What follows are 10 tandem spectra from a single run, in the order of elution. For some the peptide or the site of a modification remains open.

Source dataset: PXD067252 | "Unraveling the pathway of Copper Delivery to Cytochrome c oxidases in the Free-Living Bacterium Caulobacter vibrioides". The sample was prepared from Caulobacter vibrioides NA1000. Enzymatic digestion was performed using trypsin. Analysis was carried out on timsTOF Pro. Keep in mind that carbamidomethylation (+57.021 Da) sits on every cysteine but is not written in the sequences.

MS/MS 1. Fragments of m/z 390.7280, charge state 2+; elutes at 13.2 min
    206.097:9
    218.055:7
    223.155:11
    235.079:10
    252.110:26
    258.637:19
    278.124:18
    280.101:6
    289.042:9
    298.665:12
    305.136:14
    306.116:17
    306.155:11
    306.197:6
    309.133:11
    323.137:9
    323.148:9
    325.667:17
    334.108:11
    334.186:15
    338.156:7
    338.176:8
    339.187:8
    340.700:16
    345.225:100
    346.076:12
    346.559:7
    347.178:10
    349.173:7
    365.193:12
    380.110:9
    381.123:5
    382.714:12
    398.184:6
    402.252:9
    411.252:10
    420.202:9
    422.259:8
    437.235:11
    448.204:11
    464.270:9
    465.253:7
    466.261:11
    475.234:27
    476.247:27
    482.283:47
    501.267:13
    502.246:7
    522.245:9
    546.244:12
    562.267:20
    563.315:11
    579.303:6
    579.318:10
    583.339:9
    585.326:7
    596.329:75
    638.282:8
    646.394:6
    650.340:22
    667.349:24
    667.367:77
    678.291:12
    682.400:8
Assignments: 345.23 -> y3, 482.28 -> y4, 596.33 -> y5, 298.67 -> y5++, 667.37 -> y6, 334.19 -> y6++, 465.25 -> y4-NH3, 579.30 -> y5-NH3, 650.34 -> y6-NH3, 325.67 -> y6-NH3++, 323.15 -> internal ANH, 365.19 -> internal NHL
Match: IANHLGR - strong, 95%
Molecular formula: C33H57N13O9
Explained intensity: 40%
Organism: Caulobacter vibrioides

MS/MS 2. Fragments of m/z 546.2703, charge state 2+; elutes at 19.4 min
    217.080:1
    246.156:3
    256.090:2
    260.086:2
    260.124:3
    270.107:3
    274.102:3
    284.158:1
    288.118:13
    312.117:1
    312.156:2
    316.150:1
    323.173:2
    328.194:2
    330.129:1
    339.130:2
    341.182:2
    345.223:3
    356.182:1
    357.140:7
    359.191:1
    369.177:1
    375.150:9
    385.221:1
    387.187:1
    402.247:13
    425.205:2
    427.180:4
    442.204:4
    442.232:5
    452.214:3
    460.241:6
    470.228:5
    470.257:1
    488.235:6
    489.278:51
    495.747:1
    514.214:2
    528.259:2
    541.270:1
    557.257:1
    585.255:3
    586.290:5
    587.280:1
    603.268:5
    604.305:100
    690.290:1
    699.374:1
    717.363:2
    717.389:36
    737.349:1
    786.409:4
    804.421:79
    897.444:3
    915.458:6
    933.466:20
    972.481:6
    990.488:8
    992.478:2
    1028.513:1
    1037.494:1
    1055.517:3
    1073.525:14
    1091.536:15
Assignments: 246.16 -> y2, 345.22 -> y3, 402.25 -> y4, 489.28 -> y5, 604.31 -> y6, 717.39 -> y7, 804.42 -> y8, 933.47 -> y9, 990.49 -> y10, 495.75 -> y10++, 288.12 -> b3, 375.15 -> b4, 488.24 -> b5, 603.27 -> b6, 690.29 -> b7, 328.19 -> y3-NH3, 385.22 -> y4-NH3, 586.29 -> y6-H2O, 587.28 -> y6-NH3, 699.37 -> y7-H2O, 786.41 -> y8-H2O, 915.46 -> y9-H2O, 972.48 -> y10-H2O, 270.11 -> b3-H2O, 357.14 -> b4-H2O, 470.23 -> b5-H2O, 585.26 -> b6-H2O, 260.12 -> a3, 460.24 -> a5, 1091.54 -> p, 217.08 -> internal ES, 260.09 -> internal DSG, 274.10 -> internal GES, 316.15 -> internal SLD, 387.19 -> internal GESL
Match: TGESLDSGVAR - very strong, 99%
Molecular formula: C43H74N14O19
Explained intensity: 86%
Organism: Caulobacter vibrioides

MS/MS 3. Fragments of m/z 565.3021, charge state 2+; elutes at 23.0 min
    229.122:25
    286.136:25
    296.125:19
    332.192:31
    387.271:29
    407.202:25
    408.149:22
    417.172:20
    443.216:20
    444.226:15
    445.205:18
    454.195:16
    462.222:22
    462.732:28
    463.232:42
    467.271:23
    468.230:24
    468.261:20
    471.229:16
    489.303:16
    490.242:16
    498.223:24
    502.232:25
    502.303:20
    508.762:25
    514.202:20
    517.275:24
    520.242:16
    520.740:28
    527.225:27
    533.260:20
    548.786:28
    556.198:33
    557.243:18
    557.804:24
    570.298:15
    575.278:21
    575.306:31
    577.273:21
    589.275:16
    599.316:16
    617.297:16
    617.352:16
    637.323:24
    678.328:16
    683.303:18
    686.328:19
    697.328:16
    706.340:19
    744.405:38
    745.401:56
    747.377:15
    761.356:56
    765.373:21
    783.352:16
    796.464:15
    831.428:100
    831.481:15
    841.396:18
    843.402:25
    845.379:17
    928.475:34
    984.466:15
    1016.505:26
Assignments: 387.27 -> y3, 502.30 -> y4, 744.41 -> y7, 831.43 -> y8, 1016.51 -> y10, 508.76 -> y10++, 599.32 -> y5-NH3
Match: LGQSGANDLVR - very strong, 99%
Molecular formula: C46H80N16O17
Explained intensity: 17%
Organism: Caulobacter vibrioides

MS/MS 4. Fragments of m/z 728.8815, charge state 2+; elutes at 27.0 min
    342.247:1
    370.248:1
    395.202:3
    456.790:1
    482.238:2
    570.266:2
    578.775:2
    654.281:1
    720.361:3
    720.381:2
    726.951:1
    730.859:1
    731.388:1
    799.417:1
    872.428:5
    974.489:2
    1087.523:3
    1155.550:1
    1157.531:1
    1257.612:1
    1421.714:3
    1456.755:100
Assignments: 395.20 -> y3, 482.24 -> y4, 872.43 -> y8, 1087.52 -> y10, 1257.61 -> y12, 370.25 -> b4, 720.36 -> p-NH3++, 1456.76 -> p
Match: KAGLNTGGYLSGYR - strong, 90%
Molecular formula: C64H101N19O20
Explained intensity: 83%
Organism: Caulobacter vibrioides

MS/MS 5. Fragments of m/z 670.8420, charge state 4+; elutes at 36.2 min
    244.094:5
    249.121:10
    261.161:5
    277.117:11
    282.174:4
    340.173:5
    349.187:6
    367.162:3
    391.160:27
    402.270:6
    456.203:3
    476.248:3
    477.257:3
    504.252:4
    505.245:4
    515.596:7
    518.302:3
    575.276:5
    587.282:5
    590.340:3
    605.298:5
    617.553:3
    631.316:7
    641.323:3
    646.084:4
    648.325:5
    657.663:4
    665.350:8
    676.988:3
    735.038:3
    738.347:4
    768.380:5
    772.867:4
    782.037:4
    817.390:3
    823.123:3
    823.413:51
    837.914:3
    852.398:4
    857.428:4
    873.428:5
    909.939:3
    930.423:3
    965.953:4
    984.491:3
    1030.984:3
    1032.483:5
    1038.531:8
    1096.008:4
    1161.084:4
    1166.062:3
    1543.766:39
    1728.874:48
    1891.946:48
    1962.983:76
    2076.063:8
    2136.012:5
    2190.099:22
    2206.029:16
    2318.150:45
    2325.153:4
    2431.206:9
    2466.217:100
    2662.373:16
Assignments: 402.27 -> y4, 1543.77 -> y14, 1728.87 -> y16, 1891.95 -> y17, 631.32 -> y17+++, 1962.98 -> y18, 2076.06 -> y19, 1038.53 -> y19++, 2190.10 -> y20, 2466.22 -> y22, 605.30 -> b5, 857.43 -> y8-NH3, 587.28 -> b5-H2O, 244.09 -> internal EN, 261.16 -> internal LF, 277.12 -> internal FE, 349.19 -> internal YGK, 391.16 -> internal FEN
Match: TLFENIAYGKPDATREEVEDAAIK - strong, 90%
Molecular formula: C118H186N30O41
Explained intensity: 59%
Organism: Caulobacter vibrioides

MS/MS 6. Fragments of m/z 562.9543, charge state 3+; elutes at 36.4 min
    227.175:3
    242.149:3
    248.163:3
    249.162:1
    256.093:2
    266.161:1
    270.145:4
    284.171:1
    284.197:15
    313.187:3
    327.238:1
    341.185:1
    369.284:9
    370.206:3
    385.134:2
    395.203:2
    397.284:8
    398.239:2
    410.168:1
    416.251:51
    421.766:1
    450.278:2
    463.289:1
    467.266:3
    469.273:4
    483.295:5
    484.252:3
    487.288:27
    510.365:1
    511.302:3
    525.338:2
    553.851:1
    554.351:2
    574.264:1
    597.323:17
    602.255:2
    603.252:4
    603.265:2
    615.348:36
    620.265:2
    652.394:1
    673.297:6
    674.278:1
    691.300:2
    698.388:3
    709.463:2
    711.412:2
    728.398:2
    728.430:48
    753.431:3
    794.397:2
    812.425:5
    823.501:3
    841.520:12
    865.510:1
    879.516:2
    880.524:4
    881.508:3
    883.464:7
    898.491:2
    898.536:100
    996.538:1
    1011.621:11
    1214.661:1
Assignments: 284.17 -> y2, 484.25 -> y4, 698.39 -> y6, 812.43 -> y7, 883.46 -> y8, 996.54 -> y9, 1214.66 -> y11, 620.27 -> b6, 691.30 -> b7, 266.16 -> y2-H2O, 395.20 -> y3-H2O, 341.19 -> y6-NH3++, 385.13 -> b4-NH3, 602.26 -> b6-H2O, 603.25 -> b6-NH3, 673.30 -> b7-H2O, 674.28 -> b7-NH3
Match: QADSAFALANTIAEHK - strong, 90%
Molecular formula: C73H115N21O25
Explained intensity: 10%
Organism: Caulobacter vibrioides
Probably co-isolated: LIGLIQAPATK/2 at m/z 562.86, with 227.18 -> b2, 248.16 -> y2, 284.20 -> b3, 416.25 -> y4, 487.29 -> y5, 510.37 -> b5, 615.35 -> y6, 709.46 -> b7, 728.43 -> y7, 898.54 -> y9, 1011.62 -> y10

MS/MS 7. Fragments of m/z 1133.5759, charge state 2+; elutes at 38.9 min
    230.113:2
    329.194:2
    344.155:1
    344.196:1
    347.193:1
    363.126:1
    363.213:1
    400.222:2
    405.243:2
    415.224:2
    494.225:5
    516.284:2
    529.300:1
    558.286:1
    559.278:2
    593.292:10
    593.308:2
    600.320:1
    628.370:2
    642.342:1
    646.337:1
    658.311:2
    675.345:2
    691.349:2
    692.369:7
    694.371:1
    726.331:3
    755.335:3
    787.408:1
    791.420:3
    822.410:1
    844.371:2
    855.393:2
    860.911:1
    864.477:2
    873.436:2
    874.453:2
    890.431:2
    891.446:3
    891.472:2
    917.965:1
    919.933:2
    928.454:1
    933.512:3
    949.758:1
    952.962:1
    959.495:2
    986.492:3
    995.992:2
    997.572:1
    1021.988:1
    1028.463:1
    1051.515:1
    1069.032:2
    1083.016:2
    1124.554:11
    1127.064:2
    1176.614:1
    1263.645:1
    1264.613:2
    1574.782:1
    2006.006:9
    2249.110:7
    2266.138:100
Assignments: 347.19 -> y3, 494.23 -> y4, 593.29 -> y5, 692.37 -> y6, 791.42 -> y7, 933.51 -> y9, 1176.61 -> y12, 1263.65 -> y13, 952.96 -> y20++, 2006.01 -> y21, 675.35 -> b7, 890.43 -> b9, 1574.78 -> b17, 529.30 -> y5-CH4SO, 628.37 -> y6-CH4SO, 997.57 -> y11-CH4SO, 787.41 -> y16-H2O++, 1051.52 -> y22-NH3++, 344.20 -> b3-H2O, 658.31 -> b7-NH3, 986.49 -> b10-NH3, 1124.55 -> p-H2O++, 2266.14 -> p, 230.11 -> internal TAG, 344.16 -> internal TAGN, 400.22 -> internal ASQL
Match: FITAGNASQLSDGAAAVVVM[Oxidation]EAK - very strong, 99%
Molecular formula: C97H160N26O34S
Explained intensity: 72%
Organism: Caulobacter vibrioides

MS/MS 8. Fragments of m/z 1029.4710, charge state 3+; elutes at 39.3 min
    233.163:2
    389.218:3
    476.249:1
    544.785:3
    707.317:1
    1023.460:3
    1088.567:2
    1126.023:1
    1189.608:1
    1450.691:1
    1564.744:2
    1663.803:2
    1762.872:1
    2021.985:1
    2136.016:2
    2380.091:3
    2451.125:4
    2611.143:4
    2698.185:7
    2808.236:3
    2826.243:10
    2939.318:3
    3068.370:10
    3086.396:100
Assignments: 1088.57 -> y9, 544.79 -> y9++, 1189.61 -> y10, 1450.69 -> y12, 1564.74 -> y13, 1663.80 -> y14, 1762.87 -> y15, 2021.99 -> y17, 2136.02 -> y18, 1126.02 -> y19++, 2380.09 -> y20, 2451.13 -> y21, 2611.14 -> y22, 2698.19 -> y23, 2826.24 -> y24, 2939.32 -> y25, 389.22 -> b3, 476.25 -> b4, 707.32 -> b6, 2808.24 -> y24-H2O, 233.16 -> a2, 1023.46 -> p-H2O+++, 3086.40 -> p
Match: FLQSCAEDNMQVVNCTTPANYFHALR - very strong, 99%
Molecular formula: C132H200N38O42S3
Explained intensity: 94%
Organism: Caulobacter vibrioides

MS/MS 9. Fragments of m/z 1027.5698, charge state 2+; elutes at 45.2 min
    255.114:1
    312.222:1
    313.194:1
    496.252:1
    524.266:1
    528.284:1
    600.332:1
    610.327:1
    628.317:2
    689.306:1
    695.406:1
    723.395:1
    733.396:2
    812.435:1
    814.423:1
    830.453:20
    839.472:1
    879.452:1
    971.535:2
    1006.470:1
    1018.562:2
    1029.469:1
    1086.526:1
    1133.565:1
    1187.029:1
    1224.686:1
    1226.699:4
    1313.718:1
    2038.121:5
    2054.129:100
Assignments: 733.40 -> y6, 830.45 -> y7, 1226.70 -> y11, 1313.72 -> y12, 1224.69 -> b12, 812.44 -> y7-H2O, 610.33 -> b6-H2O, 723.40 -> b7-H2O, 1018.56 -> p-H2O++, 2054.13 -> p
Match: LPTTNTLSSLPVPPSLFNR - very weak, 30% / LPTTNTISSLPVPPSLFNR - very weak, 30% / anything else - weak, 40%

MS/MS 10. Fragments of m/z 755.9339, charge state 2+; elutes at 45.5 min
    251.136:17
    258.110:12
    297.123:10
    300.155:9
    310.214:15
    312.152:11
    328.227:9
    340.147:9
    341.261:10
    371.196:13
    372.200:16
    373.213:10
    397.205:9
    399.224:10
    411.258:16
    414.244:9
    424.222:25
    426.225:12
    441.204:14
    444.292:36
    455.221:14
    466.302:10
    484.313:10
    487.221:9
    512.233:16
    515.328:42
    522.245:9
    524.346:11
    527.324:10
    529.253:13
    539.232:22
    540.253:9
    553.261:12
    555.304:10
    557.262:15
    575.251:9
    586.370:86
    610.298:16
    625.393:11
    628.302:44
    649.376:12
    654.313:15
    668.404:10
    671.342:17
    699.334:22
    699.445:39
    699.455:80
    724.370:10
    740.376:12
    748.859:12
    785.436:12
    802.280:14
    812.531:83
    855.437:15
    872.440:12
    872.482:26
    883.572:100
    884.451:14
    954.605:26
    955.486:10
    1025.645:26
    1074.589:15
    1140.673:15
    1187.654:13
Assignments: 444.29 -> y4, 515.33 -> y5, 586.37 -> y6, 699.46 -> y7, 812.53 -> y8, 883.57 -> y9, 954.61 -> y10, 1025.65 -> y11, 1140.67 -> y12, 258.11 -> b3, 371.20 -> b4, 557.26 -> b6, 628.30 -> b7, 699.33 -> b8, 671.34 -> a8, 300.16 -> internal LDA
Match: GAELDAAALIAAGVIR - very strong, 99%
Molecular formula: C66H115N19O21
Explained intensity: 50%
Organism: Caulobacter vibrioides